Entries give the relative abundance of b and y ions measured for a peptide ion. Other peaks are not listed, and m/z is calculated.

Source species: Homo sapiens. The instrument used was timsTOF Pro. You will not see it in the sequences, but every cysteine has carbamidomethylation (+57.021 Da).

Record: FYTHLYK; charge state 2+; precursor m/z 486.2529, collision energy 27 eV
- Mz 412.187 Int 100 = b3
- Mz 423.260 Int 67 = y3
- Mz 549.246 Int 59 = b4
- Mz 560.319 Int 60 = y4
- Mz 661.367 Int 75 = y5
- Mz 662.330 Int 82 = b5
- Mz 824.430 Int 45 = y6

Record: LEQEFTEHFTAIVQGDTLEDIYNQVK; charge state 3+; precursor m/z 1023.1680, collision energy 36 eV
- Mz 374.240 Int 9 = y3
- Mz 488.283 Int 47 = y4
- Mz 647.304 Int 79 = b5
- Mz 651.346 Int 63 = y5
- Mz 667.307 Int 84 = b11++
- Mz 697.844 Int 88 = y12++
- Mz 723.849 Int 81 = b12++
- Mz 764.430 Int 44 = y6
- Mz 773.383 Int 48 = b13++
- Mz 811.407 Int 75 = y14++
- Mz 837.412 Int 62 = b14++
- Mz 867.949 Int 87 = y15++
- Mz 879.457 Int 36 = y7
- Mz 953.991 Int 67 = y17++
- Mz 973.960 Int 74 = b17++
- Mz 1008.500 Int 100 = y8
- Mz 1030.502 Int 81 = b18++
- Mz 1095.023 Int 96 = b19++
- Mz 1096.055 Int 99 = y19++
- Mz 1121.584 Int 74 = y9
- Mz 1161.521 Int 8 = b9
- Mz 1209.079 Int 35 = b21++
- Mz 1222.631 Int 21 = y10
- Mz 1394.680 Int 37 = y12

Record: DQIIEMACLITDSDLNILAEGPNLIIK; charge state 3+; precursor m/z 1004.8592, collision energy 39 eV
- Mz 599.304 Int 59 = b5
- Mz 600.408 Int 100 = y5
- Mz 754.482 Int 72 = y7
- Mz 801.381 Int 71 = b7
- Mz 1067.646 Int 63 = y10

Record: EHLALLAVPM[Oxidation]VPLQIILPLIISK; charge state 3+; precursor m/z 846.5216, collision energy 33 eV
- Mz 451.230 Int 83 = b4
- Mz 546.299 Int 77 = b10++
- Mz 625.926 Int 12 = y11++
- Mz 644.360 Int 100 = b12++
- Mz 670.450 Int 47 = y6
- Mz 674.452 Int 57 = y12++
- Mz 677.398 Int 38 = b6
- Mz 723.987 Int 47 = y13++
- Mz 764.931 Int 43 = b14++
- Mz 846.031 Int 50 = y15++
- Mz 847.504 Int 6 = b8
- Mz 896.618 Int 23 = y8
- Mz 1347.897 Int 69 = y12

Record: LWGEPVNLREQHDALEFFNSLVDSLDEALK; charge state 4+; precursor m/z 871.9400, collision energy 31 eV
- Mz 300.171 Int 49 = b2
- Mz 344.697 Int 50 = y6++
- Mz 486.235 Int 33 = b4
- Mz 495.261 Int 45 = y9++
- Mz 775.420 Int 33 = y7
- Mz 823.408 Int 100 = b14++
- Mz 863.930 Int 47 = y15++
- Mz 890.447 Int 78 = y8
- Mz 989.515 Int 17 = y9
- Mz 1018.005 Int 24 = b17++
- Mz 1102.599 Int 22 = y10
- Mz 1148.561 Int 34 = b19++
- Mz 1189.631 Int 24 = y11
- Mz 1192.077 Int 39 = b20++
- Mz 1248.619 Int 61 = b21++

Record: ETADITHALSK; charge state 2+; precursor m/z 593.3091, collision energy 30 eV
- Mz 231.098 Int 64 = b2
- Mz 234.145 Int 72 = y2
- Mz 347.229 Int 68 = y3
- Mz 417.162 Int 66 = b4
- Mz 418.266 Int 100 = y4
- Mz 555.325 Int 89 = y5
- Mz 631.293 Int 51 = b6
- Mz 656.373 Int 84 = y6
- Mz 768.352 Int 48 = b7
- Mz 769.457 Int 78 = y7
- Mz 839.389 Int 26 = b8
- Mz 884.484 Int 77 = y8
- Mz 952.473 Int 54 = b9
- Mz 955.521 Int 50 = y9
- Mz 1039.505 Int 43 = b10
- Mz 1056.568 Int 52 = y10

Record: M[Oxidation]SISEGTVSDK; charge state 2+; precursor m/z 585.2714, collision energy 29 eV
- Mz 235.075 Int 50 = b2
- Mz 348.159 Int 77 = b3
- Mz 349.172 Int 54 = y3
- Mz 435.191 Int 8 = b4
- Mz 564.233 Int 50 = b5
- Mz 606.309 Int 39 = y6
- Mz 735.352 Int 44 = y7
- Mz 822.384 Int 100 = y8
- Mz 935.468 Int 25 = y9
- Mz 1022.500 Int 46 = y10
- Mz 1023.430 Int 53 = b10

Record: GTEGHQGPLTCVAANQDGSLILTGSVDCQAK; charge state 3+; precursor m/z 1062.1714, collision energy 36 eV
- Mz 807.367 Int 70 = y7
- Mz 864.388 Int 89 = y8
- Mz 897.397 Int 100 = b18++
- Mz 965.436 Int 39 = y9
- Mz 997.455 Int 49 = b20++
- Mz 1053.997 Int 91 = b21++
- Mz 1110.539 Int 92 = b22++
- Mz 1161.063 Int 50 = b23++
- Mz 1191.604 Int 44 = y11

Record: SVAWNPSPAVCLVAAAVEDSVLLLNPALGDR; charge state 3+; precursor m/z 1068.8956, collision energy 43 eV
- Mz 258.145 Int 30 = b3
- Mz 628.341 Int 66 = y6
- Mz 742.384 Int 100 = y7
- Mz 855.468 Int 86 = y8

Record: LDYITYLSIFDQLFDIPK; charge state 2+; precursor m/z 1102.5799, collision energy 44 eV
- Mz 244.166 Int 100 = y2
- Mz 392.182 Int 75 = b3
- Mz 472.277 Int 65 = y4
- Mz 505.266 Int 61 = b4
- Mz 606.313 Int 46 = b5
- Mz 619.345 Int 45 = y5
- Mz 732.429 Int 14 = y6
- Mz 769.377 Int 57 = b6
- Mz 882.461 Int 46 = b7
- Mz 969.493 Int 29 = b8
- Mz 975.515 Int 41 = y8
- Mz 1122.583 Int 28 = y9
- Mz 1235.667 Int 53 = y10
- Mz 1322.699 Int 7 = y11
- Mz 1435.783 Int 31 = y12

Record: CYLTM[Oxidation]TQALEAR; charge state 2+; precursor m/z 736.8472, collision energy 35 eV
- Mz 324.101 Int 38 = b2
- Mz 437.185 Int 100 = b3
- Mz 488.283 Int 58 = y4
- Mz 538.233 Int 40 = b4
- Mz 559.320 Int 61 = y5
- Mz 687.378 Int 38 = y6
- Mz 786.316 Int 39 = b6
- Mz 788.426 Int 36 = y7
- Mz 914.375 Int 30 = b7
- Mz 935.461 Int 45 = y8
- Mz 1036.509 Int 51 = y9
- Mz 1149.593 Int 45 = y10
- Mz 1312.657 Int 46 = y11

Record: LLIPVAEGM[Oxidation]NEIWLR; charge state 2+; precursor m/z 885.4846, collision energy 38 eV
- Mz 227.175 Int 61 = b2
- Mz 288.203 Int 64 = y2
- Mz 340.259 Int 61 = b3
- Mz 437.312 Int 15 = b4
- Mz 474.282 Int 100 = y3
- Mz 536.381 Int 37 = b5
- Mz 587.366 Int 35 = y4
- Mz 607.418 Int 42 = b6
- Mz 716.409 Int 33 = y5
- Mz 736.460 Int 61 = b7
- Mz 793.482 Int 42 = b8
- Mz 830.452 Int 20 = y6
- Mz 940.517 Int 72 = b9
- Mz 977.487 Int 58 = y7
- Mz 1034.509 Int 31 = y8
- Mz 1163.551 Int 48 = y9
- Mz 1183.603 Int 88 = b11
- Mz 1234.589 Int 26 = y10
- Mz 1296.687 Int 5 = b12
- Mz 1333.657 Int 6 = y11
- Mz 1430.710 Int 37 = y12

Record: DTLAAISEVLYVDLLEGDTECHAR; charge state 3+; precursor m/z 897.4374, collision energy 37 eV
- Mz 330.166 Int 70 = b3
- Mz 401.203 Int 88 = b4
- Mz 472.240 Int 45 = b5
- Mz 543.246 Int 63 = y4
- Mz 585.324 Int 48 = b6
- Mz 672.288 Int 67 = y5
- Mz 672.356 Int 30 = b7
- Mz 708.315 Int 32 = y12++
- Mz 757.849 Int 100 = y13++
- Mz 773.336 Int 50 = y6
- Mz 801.399 Int 37 = b8
- Mz 839.380 Int 76 = y14++
- Mz 888.363 Int 26 = y7
- Mz 895.923 Int 39 = y15++
- Mz 945.384 Int 74 = y8
- Mz 1009.978 Int 63 = y17++
- Mz 1013.551 Int 52 = b10
- Mz 1053.494 Int 57 = y18++
- Mz 1110.036 Int 38 = y19++
- Mz 1145.555 Int 88 = y20++
- Mz 1181.073 Int 74 = y21++
- Mz 1187.511 Int 51 = y10
- Mz 1300.595 Int 32 = y11
- Mz 1415.622 Int 6 = y12

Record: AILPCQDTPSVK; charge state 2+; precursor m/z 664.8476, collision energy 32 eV
- Mz 246.181 Int 31 = y2
- Mz 298.213 Int 38 = b3
- Mz 430.266 Int 30 = y4
- Mz 531.314 Int 22 = y5
- Mz 555.296 Int 12 = b5
- Mz 646.341 Int 27 = y6
- Mz 774.399 Int 32 = y7
- Mz 798.381 Int 15 = b7
- Mz 899.429 Int 31 = b8
- Mz 934.430 Int 15 = y8
- Mz 1031.483 Int 100 = y9
- Mz 1144.567 Int 10 = y10
- Mz 1182.582 Int 9 = b11